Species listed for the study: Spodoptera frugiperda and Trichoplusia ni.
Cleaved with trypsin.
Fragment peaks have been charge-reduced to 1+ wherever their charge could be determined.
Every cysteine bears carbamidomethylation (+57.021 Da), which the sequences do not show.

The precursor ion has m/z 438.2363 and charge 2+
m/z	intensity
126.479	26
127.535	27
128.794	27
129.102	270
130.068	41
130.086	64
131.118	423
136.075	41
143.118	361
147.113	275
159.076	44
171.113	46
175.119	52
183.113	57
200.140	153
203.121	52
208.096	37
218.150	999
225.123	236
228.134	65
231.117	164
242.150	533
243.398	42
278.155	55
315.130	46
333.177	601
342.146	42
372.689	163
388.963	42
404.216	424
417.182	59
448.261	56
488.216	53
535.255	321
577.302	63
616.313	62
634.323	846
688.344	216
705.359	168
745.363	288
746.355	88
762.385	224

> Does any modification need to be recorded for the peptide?
The answer is yes: deamidation on N6.

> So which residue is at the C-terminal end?
K, that is, lysine.

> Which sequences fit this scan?
IQVMAN(deam)AK - very strong

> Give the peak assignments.
129.102 = y1-H2O | 130.086 = y1-NH3 | 147.113 = y1 | 200.140 = y2-H2O | 203.121 = internal VM-CO | 218.150 = y2 | 225.123 = b2-NH3 | 228.134 = internal QV | 231.117 = internal VM | 242.150 = b2 | 333.177 = y3 | 404.216 = y4 | 417.182 = internal VMAN(deam) | 535.255 = y5 | 634.323 = y6 | 745.363 = y7-NH3 | 762.385 = y7

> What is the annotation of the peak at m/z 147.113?
m/z 147.113 is assigned as y1, that is, the last residue (K), charge 1+.

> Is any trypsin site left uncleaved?
It has none.

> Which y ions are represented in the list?
y1, y2, y3, y4, y5, y6 and y7.